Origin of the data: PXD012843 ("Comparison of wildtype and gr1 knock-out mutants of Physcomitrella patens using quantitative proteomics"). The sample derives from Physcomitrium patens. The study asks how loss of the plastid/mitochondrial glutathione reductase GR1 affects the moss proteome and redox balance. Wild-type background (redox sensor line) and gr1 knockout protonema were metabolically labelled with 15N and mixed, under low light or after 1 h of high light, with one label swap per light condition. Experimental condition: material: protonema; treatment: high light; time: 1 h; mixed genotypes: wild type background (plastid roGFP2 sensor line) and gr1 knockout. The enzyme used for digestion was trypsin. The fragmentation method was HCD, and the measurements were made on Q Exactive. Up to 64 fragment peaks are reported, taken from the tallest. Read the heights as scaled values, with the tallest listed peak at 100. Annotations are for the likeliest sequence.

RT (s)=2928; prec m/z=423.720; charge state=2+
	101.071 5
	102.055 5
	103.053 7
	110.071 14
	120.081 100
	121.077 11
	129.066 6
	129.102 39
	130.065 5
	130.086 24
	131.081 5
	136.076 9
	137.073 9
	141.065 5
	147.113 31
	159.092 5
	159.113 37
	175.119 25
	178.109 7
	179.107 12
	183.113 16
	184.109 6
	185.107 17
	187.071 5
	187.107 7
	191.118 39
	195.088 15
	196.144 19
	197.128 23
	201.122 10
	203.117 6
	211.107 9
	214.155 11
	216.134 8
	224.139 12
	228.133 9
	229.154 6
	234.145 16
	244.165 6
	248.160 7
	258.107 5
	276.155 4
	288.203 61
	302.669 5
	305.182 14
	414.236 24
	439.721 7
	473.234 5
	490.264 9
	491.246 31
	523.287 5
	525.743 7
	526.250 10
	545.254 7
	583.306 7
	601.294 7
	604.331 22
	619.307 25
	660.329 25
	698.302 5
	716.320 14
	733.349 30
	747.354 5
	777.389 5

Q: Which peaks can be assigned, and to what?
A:
y1	175.119
y2	288.203
y4	490.264
y5	619.307
y6	733.349
b2	228.133
y4-NH3	473.234
y5-H2O	601.294
y6-NH3	716.320
b2-NH3	211.107
imm. E	102.055

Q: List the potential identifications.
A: LNESDIR - secure, 98%

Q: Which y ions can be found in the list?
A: y1, y2, y4, y5 and y6.